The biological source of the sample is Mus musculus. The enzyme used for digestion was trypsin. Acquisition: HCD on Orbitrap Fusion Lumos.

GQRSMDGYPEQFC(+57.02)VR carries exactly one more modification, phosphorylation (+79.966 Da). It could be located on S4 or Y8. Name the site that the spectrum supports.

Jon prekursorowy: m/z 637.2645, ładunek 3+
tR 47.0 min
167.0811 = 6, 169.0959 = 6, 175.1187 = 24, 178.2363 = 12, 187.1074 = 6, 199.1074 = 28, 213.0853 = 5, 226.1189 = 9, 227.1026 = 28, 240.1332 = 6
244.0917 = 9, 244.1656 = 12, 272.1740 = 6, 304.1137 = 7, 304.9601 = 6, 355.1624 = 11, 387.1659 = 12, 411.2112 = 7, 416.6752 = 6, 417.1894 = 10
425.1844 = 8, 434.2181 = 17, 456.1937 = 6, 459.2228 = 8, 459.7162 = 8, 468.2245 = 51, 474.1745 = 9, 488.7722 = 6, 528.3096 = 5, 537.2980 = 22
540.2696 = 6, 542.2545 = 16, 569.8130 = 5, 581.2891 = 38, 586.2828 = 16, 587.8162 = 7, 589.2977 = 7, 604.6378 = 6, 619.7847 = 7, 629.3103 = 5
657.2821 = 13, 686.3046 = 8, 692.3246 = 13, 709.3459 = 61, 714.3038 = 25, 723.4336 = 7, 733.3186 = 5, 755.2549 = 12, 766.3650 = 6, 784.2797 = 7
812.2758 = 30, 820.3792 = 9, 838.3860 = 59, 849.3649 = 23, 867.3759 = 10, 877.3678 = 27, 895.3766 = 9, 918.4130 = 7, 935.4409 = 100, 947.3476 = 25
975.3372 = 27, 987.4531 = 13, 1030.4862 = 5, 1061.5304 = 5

Answer: S4 (GQRS(+79.97)MDGYPEQFC(+57.02)VR). What is seen for b6 at 755.2549 and b7 at 812.2758 fits S4 and does not fit Y8.

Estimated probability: 99%
What each peak is:
mz,ion
175.1187,y1 +R
434.2181,y3 +C(+57.02)V
581.2891,y4 +F
709.3459,y5 +Q
838.3860,y6 +E
935.4409,y7 +P
468.2245,y7++
755.2549,b6
812.2758,b7 +G
975.3372,b8 +Y
417.1894,y3-NH3
692.3246,y5-NH3
820.3792,y6-H2O
918.4130,y7-NH3
459.2228,y7-H2O++
411.2112,b4-H3PO4
542.2545,b5-H3PO4
657.2821,b6-H3PO4
714.3038,b7-H3PO4
877.3678,b8-H3PO4
784.2797,a7
947.3476,a8
199.1074,internal PE-CO
227.1026,internal PE
355.1624,internal PEQ